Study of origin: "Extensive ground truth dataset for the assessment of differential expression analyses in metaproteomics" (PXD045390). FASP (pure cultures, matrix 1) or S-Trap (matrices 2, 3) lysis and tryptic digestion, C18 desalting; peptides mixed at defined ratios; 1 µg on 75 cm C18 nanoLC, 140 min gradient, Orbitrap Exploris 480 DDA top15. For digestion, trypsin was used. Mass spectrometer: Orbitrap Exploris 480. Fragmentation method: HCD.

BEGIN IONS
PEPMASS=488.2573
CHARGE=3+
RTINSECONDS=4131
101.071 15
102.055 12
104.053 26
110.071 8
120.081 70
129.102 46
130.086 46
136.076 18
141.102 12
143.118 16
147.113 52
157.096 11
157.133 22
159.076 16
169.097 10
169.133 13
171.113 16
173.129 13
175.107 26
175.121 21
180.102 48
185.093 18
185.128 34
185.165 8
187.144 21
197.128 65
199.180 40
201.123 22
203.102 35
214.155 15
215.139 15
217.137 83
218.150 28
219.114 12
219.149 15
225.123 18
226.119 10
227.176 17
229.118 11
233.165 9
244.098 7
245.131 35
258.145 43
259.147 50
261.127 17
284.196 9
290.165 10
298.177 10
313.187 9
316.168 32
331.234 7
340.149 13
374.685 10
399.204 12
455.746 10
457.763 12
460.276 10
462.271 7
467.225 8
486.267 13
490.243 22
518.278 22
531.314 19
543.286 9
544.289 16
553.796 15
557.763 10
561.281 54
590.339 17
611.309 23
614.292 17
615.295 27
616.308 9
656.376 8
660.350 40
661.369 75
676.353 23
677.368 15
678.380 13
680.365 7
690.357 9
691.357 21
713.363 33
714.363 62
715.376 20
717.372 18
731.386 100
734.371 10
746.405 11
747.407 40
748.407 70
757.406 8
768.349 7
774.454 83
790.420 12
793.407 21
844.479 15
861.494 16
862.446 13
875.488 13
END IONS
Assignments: 120.081 = imm F, 147.113 = y1+, 129.102 = y1-H2O+, 130.086 = y1-NH3+, 218.150 = y2+, 611.309 = y11++, 201.123 = y2-NH3+, 518.278 = y9++, 793.407 = y7+, 531.314 = y5+, 225.123 = b2-NH3+, 214.155 = a2+, 553.796 = y10++, 101.071 = a1+, 678.380 = y6+, 340.149 = b3-NH3+, 102.055 = imm E, 460.276 = y4+, 557.763 = b10-H2O++, 467.225 = b5-H2O+, 768.349 = b7-NH3+, 331.234 = y3+
Sequence: QLDAGK(+57.02)DFAELAK [more likely than not]
Measured neutral mass: 1461.750 Da